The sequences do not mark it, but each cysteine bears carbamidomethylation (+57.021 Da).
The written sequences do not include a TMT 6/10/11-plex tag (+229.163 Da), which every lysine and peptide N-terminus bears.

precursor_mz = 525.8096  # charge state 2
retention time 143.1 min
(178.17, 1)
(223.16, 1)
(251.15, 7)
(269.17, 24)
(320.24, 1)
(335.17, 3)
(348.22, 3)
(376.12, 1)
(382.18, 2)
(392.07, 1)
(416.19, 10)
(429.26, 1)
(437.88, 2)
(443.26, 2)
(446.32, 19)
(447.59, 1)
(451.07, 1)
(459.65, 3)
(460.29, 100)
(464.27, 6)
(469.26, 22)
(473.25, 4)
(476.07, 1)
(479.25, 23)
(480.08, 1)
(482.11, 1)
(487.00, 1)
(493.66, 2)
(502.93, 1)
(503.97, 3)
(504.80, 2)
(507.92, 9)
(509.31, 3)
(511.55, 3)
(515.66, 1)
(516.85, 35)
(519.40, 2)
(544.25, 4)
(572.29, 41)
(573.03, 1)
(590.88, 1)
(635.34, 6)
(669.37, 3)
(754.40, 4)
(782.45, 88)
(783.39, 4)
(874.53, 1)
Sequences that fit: {"ADGVPIHL": "99%"}
Matched intensity: 78%
Precursor neutral mass: 1049.605 Da
Cleavage: one end was not made by the enzyme
Identified fragments: 460.29 (b7²⁺), 782.45 (b6), 572.29 (b4), 516.85 (precursor-H2O²⁺), 269.17 (y2), 479.25 (y4), 416.19 (b2), 251.15 (y2-H2O), 635.34 (y6), 754.40 (a6), 473.25 (b3), 544.25 (a4), 783.39 (b6+i), 669.37 (b5), 480.08 (y4+i)

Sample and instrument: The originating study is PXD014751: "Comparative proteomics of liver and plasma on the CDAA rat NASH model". Organism(s): Rattus norvegicus. Sample conditions: strain: Han Wistar (RjHan:WI); time: 12 weeks on diet; diet: CDAA and CSAA animals mixed in one TMT plex. The protease here was trypsin. Mass spectrometer Orbitrap Fusion Lumos, fragmentation CID. Fragment m/z values are accurate only to about 0.5.